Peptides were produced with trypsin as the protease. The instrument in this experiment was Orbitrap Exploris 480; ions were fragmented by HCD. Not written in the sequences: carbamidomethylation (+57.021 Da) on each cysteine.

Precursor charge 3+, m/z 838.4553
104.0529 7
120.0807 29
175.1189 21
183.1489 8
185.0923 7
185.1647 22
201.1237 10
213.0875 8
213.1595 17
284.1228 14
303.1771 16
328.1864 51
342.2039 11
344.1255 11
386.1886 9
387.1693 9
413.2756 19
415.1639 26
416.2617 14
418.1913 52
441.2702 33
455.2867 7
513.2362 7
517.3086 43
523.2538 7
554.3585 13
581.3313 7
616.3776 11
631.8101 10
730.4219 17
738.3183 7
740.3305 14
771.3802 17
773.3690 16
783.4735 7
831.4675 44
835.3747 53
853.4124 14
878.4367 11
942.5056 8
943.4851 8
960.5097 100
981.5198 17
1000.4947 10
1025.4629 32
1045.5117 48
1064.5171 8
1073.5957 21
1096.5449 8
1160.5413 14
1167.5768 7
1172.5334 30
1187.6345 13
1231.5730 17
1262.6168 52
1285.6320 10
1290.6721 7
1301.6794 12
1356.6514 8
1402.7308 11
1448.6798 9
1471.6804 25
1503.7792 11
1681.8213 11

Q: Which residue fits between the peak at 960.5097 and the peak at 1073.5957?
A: Observed 113.0860, residue mass 113.0841, matched to leucine or isoleucine (L/I).

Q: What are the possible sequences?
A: VLDIISAAGGLTTNNIETNVTLQR (almost certain, 99%)

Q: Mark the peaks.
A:
m/z 175.1189: y1
m/z 303.1771: y2
m/z 416.2617: y3
m/z 517.3086: y4
m/z 616.3776: y5
m/z 730.4219: y6
m/z 831.4675: y7
m/z 960.5097: y8
m/z 1073.5957: y9
m/z 1187.6345: y10
m/z 1301.6794: y11
m/z 1402.7308: y12
m/z 1503.7792: y13
m/z 213.1595: b2
m/z 328.1864: b3
m/z 441.2702: b4
m/z 554.3585: b5
m/z 942.5056: y8-H2O
m/z 943.4851: y8-NH3
m/z 185.1647: a2
m/z 413.2756: a4
m/z 201.1237: internal IS
m/z 342.2039: internal LDI
m/z 455.2867: internal LDII
Looks chimeric with: DRNPDAALGDFIADPLPPM[+15.9949]DFGR (3+, m/z 839.39): y6 738.3183, b7 740.3305, y7 835.3747, b8 853.4124, b10 1025.4629, y9 1045.5117, y10 1160.5413, b11 1172.5334, y11 1231.5730, b13 1356.6514, b14 1471.6804, b16 1681.8213